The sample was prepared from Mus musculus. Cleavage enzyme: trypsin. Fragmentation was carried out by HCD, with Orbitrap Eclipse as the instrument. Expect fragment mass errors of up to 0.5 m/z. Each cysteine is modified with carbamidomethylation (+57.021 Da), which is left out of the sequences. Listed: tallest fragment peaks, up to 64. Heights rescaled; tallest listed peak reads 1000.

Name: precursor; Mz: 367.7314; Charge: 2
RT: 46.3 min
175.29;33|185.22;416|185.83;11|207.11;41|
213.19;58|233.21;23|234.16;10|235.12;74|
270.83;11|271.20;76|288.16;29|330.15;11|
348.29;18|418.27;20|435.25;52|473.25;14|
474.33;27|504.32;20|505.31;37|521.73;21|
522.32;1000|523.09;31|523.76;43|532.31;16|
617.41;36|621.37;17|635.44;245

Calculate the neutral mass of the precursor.
Neutral mass = 2 × (m/z − 1.00728) = 733.448 Da.

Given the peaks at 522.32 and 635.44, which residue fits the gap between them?
Gap of 113.12 observed, consistent with residue mass 113.08 for leucine or isoleucine (L/I).

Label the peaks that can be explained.
a2 at 185.22, y5 at 522.32, y6-H2O at 617.41, y6 at 635.44

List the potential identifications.
VLPIVHG
Probability correct: 95%

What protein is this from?
Arf-GAP with Rho-GAP domain, ANK repeat and PH domain-containing protein 1 (Arap1, Q4LDD4), residues 1243 to 1249.

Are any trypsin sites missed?
No site was missed.

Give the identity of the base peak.
That peak, m/z 522.32, is y5: the last 5 residues (PIVHG), charge 1+.

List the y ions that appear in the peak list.
y5 and y6.